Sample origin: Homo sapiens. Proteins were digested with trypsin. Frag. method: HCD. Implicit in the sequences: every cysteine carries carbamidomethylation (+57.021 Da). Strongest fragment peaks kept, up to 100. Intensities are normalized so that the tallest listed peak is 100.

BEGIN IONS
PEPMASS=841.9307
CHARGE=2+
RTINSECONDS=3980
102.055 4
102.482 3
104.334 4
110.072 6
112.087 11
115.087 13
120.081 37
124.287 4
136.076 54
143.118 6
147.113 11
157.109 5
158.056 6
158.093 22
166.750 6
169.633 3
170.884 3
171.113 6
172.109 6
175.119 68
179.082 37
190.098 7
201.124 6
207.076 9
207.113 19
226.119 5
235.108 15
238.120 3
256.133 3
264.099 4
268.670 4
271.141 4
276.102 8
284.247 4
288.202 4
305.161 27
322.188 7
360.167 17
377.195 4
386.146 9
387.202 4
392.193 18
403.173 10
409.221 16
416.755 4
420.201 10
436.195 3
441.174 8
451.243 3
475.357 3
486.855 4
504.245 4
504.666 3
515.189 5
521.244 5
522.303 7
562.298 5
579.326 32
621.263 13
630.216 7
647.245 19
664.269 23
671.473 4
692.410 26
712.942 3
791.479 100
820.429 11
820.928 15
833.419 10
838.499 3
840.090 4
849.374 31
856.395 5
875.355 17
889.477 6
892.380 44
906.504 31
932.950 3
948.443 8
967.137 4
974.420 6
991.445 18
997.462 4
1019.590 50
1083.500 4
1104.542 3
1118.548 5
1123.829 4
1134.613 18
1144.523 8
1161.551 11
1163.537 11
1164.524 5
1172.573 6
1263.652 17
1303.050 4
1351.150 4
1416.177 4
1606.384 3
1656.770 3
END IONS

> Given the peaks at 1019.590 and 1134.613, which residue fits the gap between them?
gap=115.023; residue=aspartate (D); residue mass=115.027

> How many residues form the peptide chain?
Residue count: 14.

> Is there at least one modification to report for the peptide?
Yes, the peptide carries carbamylation on the N-terminus.

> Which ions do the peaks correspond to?
175.119 y1+; 322.188 y2+; 409.221 y3+; 522.303 y4+; 579.326 y5+; 692.410 y6+; 791.479 y7+; 906.504 y8+; 1019.590 y9+; 1134.613 y10+; 1263.652 y11+; 207.076 b1+; 264.099 b2+; 420.201 b3+; 664.269 b5+; 892.380 b7+; 991.445 b8+; 1104.542 b9+; 1161.551 b10+; 157.109 y1-H2O+; 158.093 y1-NH3+; 305.161 y2-NH3+; 392.193 y3-NH3+; 562.298 y5-NH3+; 889.477 y8-NH3+; 403.173 b3-NH3+; 647.245 b5-NH3+; 875.355 b7-NH3+; 974.420 b8-NH3+; 1144.523 b10-NH3+; 179.082 a1+; 833.419 prec-NH3++; 143.118 internal LG-CO; 171.113 internal LG; 201.124 internal LS; 207.113 internal SF-CO; 235.108 internal SF; 102.055 imm. E; 112.087 imm. R-NH3; 120.081 imm. F; 136.076 imm. Y

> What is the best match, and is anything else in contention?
{"(carb)-YGREDLDVLGLSFR": "confident"}

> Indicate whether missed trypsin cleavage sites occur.
The chain stayed uncut after R3, which makes 1.

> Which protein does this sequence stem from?
Beta-arrestin-2 (ARRB2, P32121), residues 64 to 77.

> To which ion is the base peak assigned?
m/z 791.479 is y7+: the last 7 residues (VLGLSFR), charge 1+.

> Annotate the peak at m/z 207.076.
m/z 207.076: b1+, the first residue (Y), charge 1+.